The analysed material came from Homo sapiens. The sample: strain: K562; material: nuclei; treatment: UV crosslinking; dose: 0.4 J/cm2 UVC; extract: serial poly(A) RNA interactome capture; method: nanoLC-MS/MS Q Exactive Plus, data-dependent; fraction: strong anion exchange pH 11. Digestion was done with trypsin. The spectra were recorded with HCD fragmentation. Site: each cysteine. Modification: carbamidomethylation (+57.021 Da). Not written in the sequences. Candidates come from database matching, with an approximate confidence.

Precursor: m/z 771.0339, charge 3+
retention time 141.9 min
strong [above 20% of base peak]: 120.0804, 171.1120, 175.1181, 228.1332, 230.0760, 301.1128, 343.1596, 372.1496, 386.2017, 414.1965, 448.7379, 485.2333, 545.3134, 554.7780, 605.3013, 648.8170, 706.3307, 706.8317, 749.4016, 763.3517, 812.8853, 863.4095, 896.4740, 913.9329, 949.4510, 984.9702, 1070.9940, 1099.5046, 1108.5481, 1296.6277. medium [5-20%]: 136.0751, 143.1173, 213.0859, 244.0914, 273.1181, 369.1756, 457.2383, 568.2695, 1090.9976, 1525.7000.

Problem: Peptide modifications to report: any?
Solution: Yes, this peptide carries deamidation on N11.

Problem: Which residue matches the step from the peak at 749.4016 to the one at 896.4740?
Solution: It works out to 147.0724, which fits phenylalanine (F) (residue mass 147.0684).

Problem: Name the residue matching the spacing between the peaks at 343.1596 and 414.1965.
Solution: The gap amounts to 71.0369; the matching residue is alanine (A) at residue mass 71.0371.

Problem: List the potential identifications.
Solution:
1. IGGDAATTVNN[Deamidated]STPDFGFGGQKR, fairly high

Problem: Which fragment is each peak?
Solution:
mz,ion
175.1181,y1
545.3134,y5
749.4016,y7
896.4740,y8
448.7379,y8++
1108.5481,y10
554.7780,y10++
605.3013,y11++
1296.6277,y12
648.8170,y12++
706.3307,y13++
1525.7000,y14
763.3517,y14++
812.8853,y15++
863.4095,y16++
913.9329,y17++
949.4510,y18++
984.9702,y19++
1070.9940,y21++
1099.5046,y22++
171.1120,b2
228.1332,b3
343.1596,b4
414.1965,b5
485.2333,b6
1090.9976,y22-NH3++
568.2695,b7-H2O
143.1173,a2
386.2017,a5
457.2383,a6
213.0859,PD internal
230.0760,NN[Deamidated] internal
244.0914,GDA internal
301.1128,GGDA internal
120.0804,immonium F
706.8317,y13++ isotope

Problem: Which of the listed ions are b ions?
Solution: b2, b3, b4, b5 and b6.

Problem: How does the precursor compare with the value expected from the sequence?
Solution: From the calculated m/z, 771.0365, an error of -3.4 ppm follows.

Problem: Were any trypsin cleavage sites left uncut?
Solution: missed=1; after K22.